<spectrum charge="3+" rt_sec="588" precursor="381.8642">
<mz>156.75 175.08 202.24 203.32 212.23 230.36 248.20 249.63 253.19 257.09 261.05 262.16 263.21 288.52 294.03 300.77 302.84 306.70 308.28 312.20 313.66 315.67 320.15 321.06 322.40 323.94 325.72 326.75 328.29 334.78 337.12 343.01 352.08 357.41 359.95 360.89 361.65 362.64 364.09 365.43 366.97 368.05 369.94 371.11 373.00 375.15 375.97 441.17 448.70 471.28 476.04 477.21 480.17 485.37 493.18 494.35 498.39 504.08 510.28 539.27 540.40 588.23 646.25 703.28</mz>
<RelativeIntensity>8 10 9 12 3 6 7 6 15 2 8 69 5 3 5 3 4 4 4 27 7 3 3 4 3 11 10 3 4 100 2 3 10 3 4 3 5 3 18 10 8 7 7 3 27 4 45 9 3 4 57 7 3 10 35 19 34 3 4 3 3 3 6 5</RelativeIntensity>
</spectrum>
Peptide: [TMT6plex]-MDK[Acetyl]GEHR - 0.99
Modified residues: a TMT 6/10/11-plex tag on the N-terminus and acetylation on K3
Elemental formula: C44[13C]4H79N14[15N]O15S
Backbone bonds with an ion: 6 of 6
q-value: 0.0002
Species: Homo sapiens
Neutral mass: 1142.571 Da
Fragment matches:
175.08	y1
262.16	y6+++
312.20	y2
323.94	b3++ or b6+++
325.72	y5-H2O++
334.78	y5++
352.08	b4++
375.97	precursor-H2O+++
441.17	y3
476.04	b2
477.21	b2 13C
485.37	b6++
498.39	y4
646.25	b3
703.28	b4

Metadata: The biological source of the sample is Homo sapiens. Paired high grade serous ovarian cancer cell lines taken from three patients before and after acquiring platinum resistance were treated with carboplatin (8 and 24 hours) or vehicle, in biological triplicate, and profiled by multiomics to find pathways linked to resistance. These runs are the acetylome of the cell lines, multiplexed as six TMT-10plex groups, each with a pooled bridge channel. Recorded for this sample: material: cells; health: high grade serous ovarian cancer; extract: acetyl-lysine peptide enrichment (acetylome); multiplexed conditions: cell line pairs (platinum-sensitive and resistant), carboplatin 8 h, 24 h or vehicle, plus bridge channel. Proteolytic enzyme: trypsin. Instrument used: Orbitrap Fusion. Fragmentation used: CID. Expect fragment mass errors of up to 0.5 m/z.